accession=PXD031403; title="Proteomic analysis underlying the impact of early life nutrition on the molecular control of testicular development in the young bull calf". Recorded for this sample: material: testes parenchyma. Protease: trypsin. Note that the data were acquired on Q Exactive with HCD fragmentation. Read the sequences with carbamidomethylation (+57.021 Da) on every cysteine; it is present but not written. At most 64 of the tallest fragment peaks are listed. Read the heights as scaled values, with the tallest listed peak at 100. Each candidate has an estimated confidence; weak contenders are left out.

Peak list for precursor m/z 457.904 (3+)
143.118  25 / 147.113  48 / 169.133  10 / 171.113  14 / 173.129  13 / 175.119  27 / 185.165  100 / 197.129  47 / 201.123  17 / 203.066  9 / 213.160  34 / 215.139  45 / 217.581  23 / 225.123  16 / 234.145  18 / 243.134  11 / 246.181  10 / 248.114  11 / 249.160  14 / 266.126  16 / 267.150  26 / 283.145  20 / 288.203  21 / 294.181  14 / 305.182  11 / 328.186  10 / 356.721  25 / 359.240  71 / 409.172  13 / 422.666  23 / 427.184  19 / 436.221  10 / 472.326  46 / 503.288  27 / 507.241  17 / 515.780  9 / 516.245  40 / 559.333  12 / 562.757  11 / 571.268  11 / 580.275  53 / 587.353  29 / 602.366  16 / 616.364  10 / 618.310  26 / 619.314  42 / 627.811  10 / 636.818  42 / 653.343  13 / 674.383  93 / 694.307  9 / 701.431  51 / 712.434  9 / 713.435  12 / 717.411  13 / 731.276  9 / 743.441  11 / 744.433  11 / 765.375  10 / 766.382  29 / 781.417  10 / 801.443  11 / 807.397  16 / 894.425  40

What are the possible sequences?
VLGAHSLEEMASK
Confidence: 0.99

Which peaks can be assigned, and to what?
147.113 is y1+, 185.165 is a2+, 213.160 is b2+, 234.145 is y2+, 266.126 is int GAH, 305.182 is y3+, 436.221 is y4+, 507.241 is y9-H2O++, 516.245 is y9++, 571.268 is y11-H2O++, 580.275 is y11++, 627.811 is y12-H2O++, 636.818 is y12++, 694.307 is y6+, 807.397 is y7+, 894.425 is y8+

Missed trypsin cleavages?
No, none.

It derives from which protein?
6-phosphogluconate dehydrogenase, decarboxylating (PGD, A0A3S5ZPM3), residues 128 to 140.

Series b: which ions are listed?
b2.

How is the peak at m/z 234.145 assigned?
The peak at m/z 234.145 belongs to y2+, i.e. the last 2 residues (SK), charge 1+.